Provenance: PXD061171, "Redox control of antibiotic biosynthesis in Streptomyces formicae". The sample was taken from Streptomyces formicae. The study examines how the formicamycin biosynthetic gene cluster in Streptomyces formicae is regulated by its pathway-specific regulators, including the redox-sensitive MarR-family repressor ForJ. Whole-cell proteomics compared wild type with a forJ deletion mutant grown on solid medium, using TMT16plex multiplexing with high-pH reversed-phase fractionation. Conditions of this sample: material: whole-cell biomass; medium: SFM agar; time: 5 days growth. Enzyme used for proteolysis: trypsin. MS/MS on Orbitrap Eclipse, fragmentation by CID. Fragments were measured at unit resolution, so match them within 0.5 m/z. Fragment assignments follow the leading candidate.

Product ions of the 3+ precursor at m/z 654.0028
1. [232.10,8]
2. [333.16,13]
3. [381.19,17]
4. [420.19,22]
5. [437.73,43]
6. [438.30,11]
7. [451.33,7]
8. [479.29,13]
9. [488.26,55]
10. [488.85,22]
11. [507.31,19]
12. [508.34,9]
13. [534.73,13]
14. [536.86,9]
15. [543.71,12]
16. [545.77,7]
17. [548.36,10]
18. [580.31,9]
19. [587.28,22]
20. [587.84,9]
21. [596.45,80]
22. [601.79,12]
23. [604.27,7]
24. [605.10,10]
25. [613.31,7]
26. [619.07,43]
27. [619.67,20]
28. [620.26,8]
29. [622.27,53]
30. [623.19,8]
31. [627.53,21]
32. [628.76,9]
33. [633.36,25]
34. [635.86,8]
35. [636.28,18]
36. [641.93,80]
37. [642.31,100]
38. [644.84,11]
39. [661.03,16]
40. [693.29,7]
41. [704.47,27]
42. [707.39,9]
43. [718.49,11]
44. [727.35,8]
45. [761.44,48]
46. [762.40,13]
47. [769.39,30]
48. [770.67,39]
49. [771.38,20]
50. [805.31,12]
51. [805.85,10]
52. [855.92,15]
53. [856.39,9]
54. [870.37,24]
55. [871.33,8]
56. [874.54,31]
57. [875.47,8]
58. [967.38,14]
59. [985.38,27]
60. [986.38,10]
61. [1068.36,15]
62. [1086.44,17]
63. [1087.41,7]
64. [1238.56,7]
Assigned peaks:
232.10,y2 +GR
333.16,y3 +T
420.19,y4 +S
507.31,y5 +S
622.27,y6 +D
769.39,y7 +F
870.37,y8 +T
985.38,y9 +D
1086.44,y10 +T
543.71,y10^2
633.36,b3 +(+304.21)-INT
704.47,b4 +A
761.44,b5 +G
874.54,b6 +L
437.73,b6^2
488.26,b7^2 +T
545.77,b8^2 +D
596.45,b9^2 +T
727.35,b11^2 +FD
770.67,b12^2 +S
604.27,y6-H2O
967.38,y9-H2O
534.73,y10-H2O^2
1238.56,y12-H2O
536.86,b8-H2O^2
587.28,b9-H2O^2
661.03,b10-H2O^2
718.49,b11-H2O^2
855.92,b14-H2O^2
623.19,y6 13C
762.40,b5 13C
871.33,y8 13C
875.47,b6 13C
986.38,y9 13C
1087.41,y10 13C
Hits:
* (+304.21)-INTAGLTDTFDSSTGR | almost certain
Mods: a TMTpro tag on the N-terminus; Chemical formula: C76[13C]7H135N21[15N]2O31; Monoisotopic mass: 1958.9870 Da; Share of listed intensity explained: 58%; Cleavages seen: 12 of 15; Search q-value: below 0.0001; Source protein: DUF7927 domain-containing protein (KY5_3674, A0A291QAP0); Protein positions: 99-114; Protein's organism: Streptomyces formicae; Precursor neutral mass: 1958.987 Da; Residues whose order the peaks leave open: I1-T3, G15-R16